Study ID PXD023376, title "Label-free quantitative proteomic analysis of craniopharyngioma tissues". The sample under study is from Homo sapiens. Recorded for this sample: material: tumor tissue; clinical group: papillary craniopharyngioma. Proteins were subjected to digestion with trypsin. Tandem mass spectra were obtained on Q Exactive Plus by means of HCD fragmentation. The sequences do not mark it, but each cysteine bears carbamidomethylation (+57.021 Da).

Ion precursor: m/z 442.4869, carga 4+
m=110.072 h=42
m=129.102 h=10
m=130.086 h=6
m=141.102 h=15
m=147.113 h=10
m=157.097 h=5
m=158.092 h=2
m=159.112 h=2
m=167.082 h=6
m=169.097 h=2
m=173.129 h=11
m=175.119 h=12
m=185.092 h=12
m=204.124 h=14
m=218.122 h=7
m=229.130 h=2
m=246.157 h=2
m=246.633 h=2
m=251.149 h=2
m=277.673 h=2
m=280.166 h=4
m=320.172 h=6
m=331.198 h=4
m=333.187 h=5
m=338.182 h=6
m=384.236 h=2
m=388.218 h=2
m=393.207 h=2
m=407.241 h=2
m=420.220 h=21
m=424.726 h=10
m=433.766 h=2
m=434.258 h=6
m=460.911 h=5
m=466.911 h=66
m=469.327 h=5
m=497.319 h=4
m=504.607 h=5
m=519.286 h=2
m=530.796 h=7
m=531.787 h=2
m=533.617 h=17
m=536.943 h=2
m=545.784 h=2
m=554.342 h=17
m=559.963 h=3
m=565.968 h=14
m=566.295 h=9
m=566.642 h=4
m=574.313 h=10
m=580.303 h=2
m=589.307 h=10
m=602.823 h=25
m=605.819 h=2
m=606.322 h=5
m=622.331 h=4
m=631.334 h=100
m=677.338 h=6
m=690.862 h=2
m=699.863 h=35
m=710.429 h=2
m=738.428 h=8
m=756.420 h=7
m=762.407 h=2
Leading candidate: APVTGYVRFLNEWSK [high, 90%]
PTMs: none
Calculated monoisotopic mass: 1765.9152 Da
Precursor mass error: +1.9 ppm
Matched intensity: 35%
Bond coverage: 6 of 14
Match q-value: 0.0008
From protein: Isoform 3 of SWI/SNF-related matrix-associated actin-dependent regulator of chromatin subfamily E member 1-related (HMG20B, Q9P0W2-3)
Residues: 72-86
Peak annotations:
129.102 → y1-H2O
130.086 → y1-NH3
141.102 → a2
147.113 → y1
169.097 → b2
420.220 → y3
424.726 → y14(4+)
466.911 → y11(3+)
533.617 → y13(3+)
565.968 → y14(3+)
589.307 → b6
690.862 → y11-H2O(2+)
699.863 → y11(2+)